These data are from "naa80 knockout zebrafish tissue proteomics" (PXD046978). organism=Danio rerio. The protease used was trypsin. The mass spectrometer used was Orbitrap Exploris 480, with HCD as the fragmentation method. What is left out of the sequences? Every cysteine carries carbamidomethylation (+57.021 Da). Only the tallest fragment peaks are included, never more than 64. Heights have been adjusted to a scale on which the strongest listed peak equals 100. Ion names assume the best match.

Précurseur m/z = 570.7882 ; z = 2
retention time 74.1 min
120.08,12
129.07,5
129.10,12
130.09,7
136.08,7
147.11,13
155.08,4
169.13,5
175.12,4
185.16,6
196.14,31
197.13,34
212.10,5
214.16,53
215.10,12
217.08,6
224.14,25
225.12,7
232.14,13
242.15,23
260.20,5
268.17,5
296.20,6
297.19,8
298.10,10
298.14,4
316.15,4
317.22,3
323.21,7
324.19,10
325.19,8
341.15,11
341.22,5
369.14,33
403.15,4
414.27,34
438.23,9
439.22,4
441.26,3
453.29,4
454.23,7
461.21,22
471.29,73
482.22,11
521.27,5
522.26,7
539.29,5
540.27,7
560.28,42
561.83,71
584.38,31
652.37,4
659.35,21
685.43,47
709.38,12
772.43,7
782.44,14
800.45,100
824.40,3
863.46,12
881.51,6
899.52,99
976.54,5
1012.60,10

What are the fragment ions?
y1 +R 175.12
y2 +G 232.14
y5 +GGD 461.21
y6 +V 560.28
y7 +V 659.35
y8 +L 772.43
b3 +[Gln->pyro-Glu]-QEG 298.10
b4 +A 369.14
b5 +L 482.22
a4 341.15
a5 454.23

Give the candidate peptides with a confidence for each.
[Gln->pyro-Glu]-QEGALVVGGDGR
P(correct): 99%

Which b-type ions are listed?
b3, b4 and b5.

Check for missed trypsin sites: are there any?
Count: 0.

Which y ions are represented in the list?
y1, y2, y5, y6, y7 and y8.

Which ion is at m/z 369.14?
The signal at m/z 369.14 is annotated b4: the first 4 residues (QEGA), charge 1+.